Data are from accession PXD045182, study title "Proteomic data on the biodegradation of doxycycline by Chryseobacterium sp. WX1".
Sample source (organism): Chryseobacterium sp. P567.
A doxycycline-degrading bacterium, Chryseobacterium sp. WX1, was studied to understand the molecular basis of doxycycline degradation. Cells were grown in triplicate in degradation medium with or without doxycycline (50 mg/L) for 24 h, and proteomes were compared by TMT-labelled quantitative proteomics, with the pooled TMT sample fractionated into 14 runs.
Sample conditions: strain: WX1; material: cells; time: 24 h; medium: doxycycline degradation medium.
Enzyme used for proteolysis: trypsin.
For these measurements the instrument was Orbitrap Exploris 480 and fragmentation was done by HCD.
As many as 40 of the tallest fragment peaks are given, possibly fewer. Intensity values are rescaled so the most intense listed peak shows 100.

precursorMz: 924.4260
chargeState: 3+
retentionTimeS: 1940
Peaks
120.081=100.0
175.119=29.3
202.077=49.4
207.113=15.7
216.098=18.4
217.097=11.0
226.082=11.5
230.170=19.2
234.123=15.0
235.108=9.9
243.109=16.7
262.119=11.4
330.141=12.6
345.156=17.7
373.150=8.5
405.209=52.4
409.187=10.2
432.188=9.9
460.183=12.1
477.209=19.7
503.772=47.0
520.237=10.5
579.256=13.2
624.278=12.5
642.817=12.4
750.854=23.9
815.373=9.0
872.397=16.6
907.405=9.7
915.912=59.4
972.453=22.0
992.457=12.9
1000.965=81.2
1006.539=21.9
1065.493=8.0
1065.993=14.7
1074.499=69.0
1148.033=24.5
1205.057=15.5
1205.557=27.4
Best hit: FSQNFFGLSNESEYDK(tmt)EDTER
P(correct): 99%
Monoisotopic mass: 2770.2561 Da
Error: +0.0 ppm
Bond coverage: 15 of 20
Protein match: Metallophosphoesterase (EU348_14125, A0A411DPF9)
Residues: 971-991
Order not fixed by the main ion series: F1-S2, S12-E13, Y14-D15, K16-E17, T19-E20
Explained peaks: 175.119 -> y1, 405.209 -> y3, 520.237 -> y4, 1006.539 -> y6, 503.772 -> y6 2+, 642.817 -> y8 2+, 750.854 -> y10 2+, 815.373 -> y11 2+, 872.397 -> y12 2+, 915.912 -> y13 2+, 972.453 -> y14 2+, 1000.965 -> y15 2+, 1074.499 -> y16 2+, 1148.033 -> y17 2+, 1205.057 -> y18 2+, 235.108 -> b2, 477.209 -> b4, 624.278 -> b5, 907.405 -> y13-NH3 2+, 992.457 -> y15-NH3 2+, 1065.493 -> y16-H2O 2+, 1065.993 -> y16-NH3 2+, 217.097 -> b2-H2O, 345.156 -> b3-H2O, 460.183 -> b4-NH3, 207.113 -> a2, 216.098 -> int. SQ, 234.123 -> int. NF-CO, 243.109 -> int. QN, 262.119 -> int. NF, 330.141 -> int. SQN, 409.187 -> int. NFF, 120.081 -> immonium F, 230.170 -> cleaved tag, 1205.557 -> y18 2+ 13C